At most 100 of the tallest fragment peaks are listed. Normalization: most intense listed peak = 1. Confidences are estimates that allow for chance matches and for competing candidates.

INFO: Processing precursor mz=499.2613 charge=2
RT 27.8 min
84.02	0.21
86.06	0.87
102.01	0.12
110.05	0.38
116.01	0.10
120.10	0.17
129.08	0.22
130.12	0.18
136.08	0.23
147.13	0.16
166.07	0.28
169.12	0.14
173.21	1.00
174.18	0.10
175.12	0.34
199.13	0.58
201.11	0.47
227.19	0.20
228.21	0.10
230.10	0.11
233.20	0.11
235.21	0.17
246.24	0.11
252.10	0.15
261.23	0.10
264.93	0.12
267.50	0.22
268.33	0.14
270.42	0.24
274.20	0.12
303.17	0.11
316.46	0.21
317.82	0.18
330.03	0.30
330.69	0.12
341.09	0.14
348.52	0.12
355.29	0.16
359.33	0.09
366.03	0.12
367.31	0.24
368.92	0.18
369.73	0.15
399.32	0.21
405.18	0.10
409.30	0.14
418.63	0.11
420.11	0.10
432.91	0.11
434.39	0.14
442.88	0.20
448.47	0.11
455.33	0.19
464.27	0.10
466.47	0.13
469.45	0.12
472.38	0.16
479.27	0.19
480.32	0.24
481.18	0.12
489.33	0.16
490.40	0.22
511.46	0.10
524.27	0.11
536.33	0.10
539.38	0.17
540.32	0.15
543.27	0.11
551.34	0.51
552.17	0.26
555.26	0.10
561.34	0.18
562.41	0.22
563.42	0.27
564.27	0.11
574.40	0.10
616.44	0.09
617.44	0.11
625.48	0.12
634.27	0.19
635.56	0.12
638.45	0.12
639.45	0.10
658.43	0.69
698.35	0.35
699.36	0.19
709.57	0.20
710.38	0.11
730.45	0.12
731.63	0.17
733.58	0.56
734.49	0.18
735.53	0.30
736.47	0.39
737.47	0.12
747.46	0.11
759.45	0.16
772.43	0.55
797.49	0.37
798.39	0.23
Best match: TVVM[Oxidation]AASFR
Est. probability: 99%
Elemental formula: C43H72N12O13S
Explained intensity: 21%
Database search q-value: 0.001
From protein: transaldolase (TGME49_229360, S8F088)
Residues: 443-451
Protein's organism: Toxoplasma gondii
Order not shown by the fragments: T1-V2, S7-F8
Annotated peaks: 175.12 -> y1+; 409.30 -> y3+; 480.32 -> y4+; 551.34 -> y5+; 698.35 -> y6+; 797.49 -> y7+; 201.11 -> b2+; 173.21 -> a2+; 490.40 -> parent-H2O++; 120.10 -> Imm-F; 699.36 -> y6+ iso1; 798.39 -> y7+ iso1

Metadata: This one is from Toxoplasma gondii. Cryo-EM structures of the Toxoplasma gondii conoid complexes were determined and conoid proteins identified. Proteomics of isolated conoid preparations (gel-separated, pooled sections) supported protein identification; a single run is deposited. The sample was digested using trypsin. Instrument for these spectra: Orbitrap Eclipse. Low-resolution MS/MS; allow 0.5 m/z on fragment masses.